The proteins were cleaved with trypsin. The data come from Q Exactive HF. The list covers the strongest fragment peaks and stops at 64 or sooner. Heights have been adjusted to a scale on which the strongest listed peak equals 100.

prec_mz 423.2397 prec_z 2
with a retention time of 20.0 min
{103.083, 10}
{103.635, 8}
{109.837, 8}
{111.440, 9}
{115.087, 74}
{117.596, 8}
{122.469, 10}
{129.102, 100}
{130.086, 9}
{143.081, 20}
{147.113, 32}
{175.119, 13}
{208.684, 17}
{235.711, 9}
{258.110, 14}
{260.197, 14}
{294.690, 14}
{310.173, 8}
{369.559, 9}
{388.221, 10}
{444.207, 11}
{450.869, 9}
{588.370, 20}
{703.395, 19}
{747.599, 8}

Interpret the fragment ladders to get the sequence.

The precursor appears at m/z 423.2397 with charge 2+; its neutral mass is 844.465 Da.

The y ions, taken from the C-terminus, build up from water plus a proton (19.018):
y1 147.113: +128.095 = K
y2 260.197: +113.084 = L/I
y ion 588.370: +328.173 = an unassigned stretch
y ion 703.395: +115.025 = D
From the final y ion to the full peptide (MH+): 142.08 = possibly A + A

Here is the b series, read from the N-terminus and starting from a proton (1.007):
b2 143.081: +142.074 = possibly A + A
b3 258.110: +115.029 = D

The steps fix <142.074>D<328.173>LK, where a mass stands for residues that they leave open. Each L may be isoleucine.

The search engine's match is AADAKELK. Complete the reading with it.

AA weighs 142.074, for the gap of 142.074.
AKE weighs 328.175, for the gap of 328.173.
Whole peptide: calculated 844.465 Da, measured 844.465.

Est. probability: 0.98
Interpreted peaks: 115.09: a2, 129.10: y1-H2O, 130.09: y1-NH3, 143.08: b2, 147.11: y1, 258.11: b3, 260.20: y2, 294.69: y5(2+), 444.21: DAKE internal, 588.37: y5, 703.40: y6